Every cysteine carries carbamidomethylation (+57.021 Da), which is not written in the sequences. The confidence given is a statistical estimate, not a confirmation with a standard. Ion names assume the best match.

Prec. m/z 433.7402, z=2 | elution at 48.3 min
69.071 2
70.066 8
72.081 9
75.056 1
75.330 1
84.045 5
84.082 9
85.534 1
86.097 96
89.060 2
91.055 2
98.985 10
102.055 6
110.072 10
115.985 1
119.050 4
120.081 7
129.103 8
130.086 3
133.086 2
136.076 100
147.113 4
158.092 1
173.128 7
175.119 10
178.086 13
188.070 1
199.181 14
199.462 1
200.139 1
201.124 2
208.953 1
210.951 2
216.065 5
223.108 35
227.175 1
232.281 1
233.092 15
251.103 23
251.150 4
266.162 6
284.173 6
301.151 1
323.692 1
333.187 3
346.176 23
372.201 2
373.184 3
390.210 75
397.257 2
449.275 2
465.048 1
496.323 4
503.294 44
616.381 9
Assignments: 86.097 imm(L/I), 136.076 imm(Y), 158.092 y1-NH3, 173.128 int. SL-CO, 175.119 y1, 199.181 int. LI-CO, 201.124 int. SL, 223.108 a2, 227.175 int. LI, 233.092 b2-H2O, 251.103 b2, 333.187 y3, 346.176 b3-H2O, 372.201 y4-H2O, 373.184 y4-NH3, 390.210 y4, 503.294 y5, 616.381 y6
Candidates:
1. YSLIGSAR (prob. 99%)
Mods: none
Formula: C38H63N11O12
Source protein: NADH-quinone oxidoreductase subunit H (nuoH, O25857)
Species: Helicobacter pylori

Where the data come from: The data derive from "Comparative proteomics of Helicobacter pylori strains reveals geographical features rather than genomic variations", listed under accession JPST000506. The sample: organism: Helicobacter pylori. Proteins were cut into peptides with trypsin.